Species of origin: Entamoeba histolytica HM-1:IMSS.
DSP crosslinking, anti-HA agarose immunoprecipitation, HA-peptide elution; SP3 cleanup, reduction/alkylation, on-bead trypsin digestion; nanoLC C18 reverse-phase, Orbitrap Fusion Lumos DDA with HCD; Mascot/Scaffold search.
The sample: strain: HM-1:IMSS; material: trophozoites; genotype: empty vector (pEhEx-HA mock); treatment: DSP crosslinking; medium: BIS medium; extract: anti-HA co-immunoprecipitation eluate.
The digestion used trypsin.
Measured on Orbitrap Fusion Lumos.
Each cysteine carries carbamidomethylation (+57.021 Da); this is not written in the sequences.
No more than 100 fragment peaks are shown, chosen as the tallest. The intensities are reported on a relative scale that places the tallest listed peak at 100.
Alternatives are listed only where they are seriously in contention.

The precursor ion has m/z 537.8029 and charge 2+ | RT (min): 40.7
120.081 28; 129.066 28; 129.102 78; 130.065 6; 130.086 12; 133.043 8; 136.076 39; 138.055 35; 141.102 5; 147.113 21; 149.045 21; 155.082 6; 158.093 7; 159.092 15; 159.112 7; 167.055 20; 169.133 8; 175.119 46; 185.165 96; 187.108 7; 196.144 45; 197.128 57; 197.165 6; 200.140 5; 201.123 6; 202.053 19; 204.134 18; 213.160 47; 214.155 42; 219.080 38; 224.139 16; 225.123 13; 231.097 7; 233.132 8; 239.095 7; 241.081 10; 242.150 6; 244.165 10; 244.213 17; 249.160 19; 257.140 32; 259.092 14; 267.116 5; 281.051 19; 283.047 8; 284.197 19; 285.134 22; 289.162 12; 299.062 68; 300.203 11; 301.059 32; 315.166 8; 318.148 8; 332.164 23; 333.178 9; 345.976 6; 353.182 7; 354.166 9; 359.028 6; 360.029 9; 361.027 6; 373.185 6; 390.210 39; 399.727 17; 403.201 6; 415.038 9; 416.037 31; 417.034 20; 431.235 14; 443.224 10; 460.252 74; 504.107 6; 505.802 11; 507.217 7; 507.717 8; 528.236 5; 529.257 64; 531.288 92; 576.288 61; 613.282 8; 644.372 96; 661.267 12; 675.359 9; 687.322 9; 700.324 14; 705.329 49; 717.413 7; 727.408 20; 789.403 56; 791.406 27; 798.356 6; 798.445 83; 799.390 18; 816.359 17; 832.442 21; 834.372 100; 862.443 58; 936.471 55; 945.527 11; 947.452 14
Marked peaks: 175.119 = y1, 460.252 = y4, 531.288 = y5, 644.372 = y6, 791.406 = y7, 862.443 = y8, 213.160 = b2, 284.197 = b3, 431.235 = b4, 158.093 = y1-17, 443.224 = y4-17, 257.140 = y5-18^2+, 727.408 = y7-64, 798.445 = y8-64, 185.165 = a2, 505.802 = parent-64^2+, 318.148 = int. VAM(ox), 332.164 = int. AM(ox)I, 403.201 = int. AM(ox)IA
Candidate peptides:
* LVAM(ox)IAPSTR | very strong, 99%
Mods: oxidation on M4 | Mass error: +0.9 ppm | Matched intensity: 32% | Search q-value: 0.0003 | Protein match: Fe-hydrogenase, putative (EHI_073390, C4LXK4) | Taxon: Entamoeba histolytica | Neutral mass: 1073.591 Da | Order taken from the database: L1-V2, P7-T9